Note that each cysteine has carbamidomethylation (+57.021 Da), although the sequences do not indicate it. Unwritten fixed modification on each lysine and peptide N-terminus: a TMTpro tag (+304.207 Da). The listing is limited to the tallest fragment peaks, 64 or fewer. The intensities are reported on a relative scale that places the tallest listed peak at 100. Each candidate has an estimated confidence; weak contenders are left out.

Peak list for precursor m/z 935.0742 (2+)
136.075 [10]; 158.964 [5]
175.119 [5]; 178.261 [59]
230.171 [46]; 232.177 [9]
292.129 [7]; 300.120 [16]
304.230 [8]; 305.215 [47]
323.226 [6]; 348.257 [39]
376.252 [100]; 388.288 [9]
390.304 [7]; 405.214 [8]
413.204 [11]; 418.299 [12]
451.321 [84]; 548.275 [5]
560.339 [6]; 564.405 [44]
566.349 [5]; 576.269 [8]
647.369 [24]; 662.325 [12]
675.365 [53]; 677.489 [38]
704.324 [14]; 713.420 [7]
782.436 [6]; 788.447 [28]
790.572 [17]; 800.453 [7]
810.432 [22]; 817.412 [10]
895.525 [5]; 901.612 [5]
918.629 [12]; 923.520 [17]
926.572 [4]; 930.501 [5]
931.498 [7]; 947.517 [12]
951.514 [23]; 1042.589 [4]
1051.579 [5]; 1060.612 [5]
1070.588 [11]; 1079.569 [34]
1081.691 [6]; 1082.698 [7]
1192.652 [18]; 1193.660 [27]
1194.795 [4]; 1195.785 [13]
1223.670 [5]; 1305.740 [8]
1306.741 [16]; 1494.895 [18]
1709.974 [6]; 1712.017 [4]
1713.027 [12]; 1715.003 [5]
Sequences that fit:
1. APSDLYQIILK - 0.99
PTMs: only the fixed ones | Calculated monoisotopic mass: 1868.1268 Da | Precursor error: +3.8 ppm | Explained intensity: 62% | Cleavages seen: 9 of 10 | Observed mass: 1868.134 Da
Peak identities: 136.075 is immonium Y; 292.129 is internal YQ; 300.120 is internal PSD; 305.215 is cleaved tag; 348.257 is a1; 376.252 is b1; 405.214 is internal LYQ; 413.204 is internal PSDL; 451.321 is y1; 560.339 is b3; 564.405 is y2; 576.269 is internal PSDLY; 675.365 is b4; 677.489 is y3; 704.324 is internal PSDLYQ; 788.447 is b5; 790.572 is y4; 901.612 is y5-NH3; 918.629 is y5; 951.514 is b6; 1051.579 is a7; 1079.569 is b7; 1081.691 is y6; 1082.698 is y6 isotope; 1192.652 is b8; 1193.660 is b8 isotope; 1305.740 is b9
Probably co-isolated: LNDYIFSFDK, 2+, precursor 935.52. Ions: 566.349 is y2; 647.369 is b3; 713.420 is y3; 800.453 is y4; 810.432 is b4; 923.520 is b5; 947.517 is y5; 1070.588 is b6; 1223.670 is y7

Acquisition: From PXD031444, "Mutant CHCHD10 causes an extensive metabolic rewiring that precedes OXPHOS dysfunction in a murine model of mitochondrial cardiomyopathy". The specimen is from Mus musculus. The sample: material: heart. Proteins were proteolysed with trypsin. Which instrument and fragmentation? Orbitrap Fusion Lumos and HCD.